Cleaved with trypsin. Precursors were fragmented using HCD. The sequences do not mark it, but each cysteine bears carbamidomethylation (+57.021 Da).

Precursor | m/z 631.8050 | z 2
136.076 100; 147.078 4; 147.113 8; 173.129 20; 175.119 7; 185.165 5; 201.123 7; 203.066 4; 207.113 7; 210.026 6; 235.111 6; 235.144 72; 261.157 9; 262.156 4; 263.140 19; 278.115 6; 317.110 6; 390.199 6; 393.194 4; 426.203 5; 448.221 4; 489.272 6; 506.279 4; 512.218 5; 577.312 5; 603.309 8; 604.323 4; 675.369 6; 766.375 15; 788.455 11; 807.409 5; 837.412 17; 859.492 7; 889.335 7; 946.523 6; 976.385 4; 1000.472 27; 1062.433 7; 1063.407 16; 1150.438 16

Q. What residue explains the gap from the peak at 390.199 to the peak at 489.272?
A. The gap comes to 99.073. The residue that fits is valine (V), residue mass 99.068.

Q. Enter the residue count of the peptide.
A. Peptide length = 10 residues.

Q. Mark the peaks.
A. Imm-Y at 136.076; a2+ at 235.144; y8+ at 1000.472; b2+ at 263.140; y7+ at 837.412; y6+ at 766.375; y2+ at 261.157; y1+ at 147.113; y5+ at 603.309; y4+ at 489.272; y3+ at 390.199; internal YN at 278.115; b3+ at 426.203; internal YAYN at 512.218; internal AYNV at 448.221

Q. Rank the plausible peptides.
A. {"YVYAYNVENK": 0.90}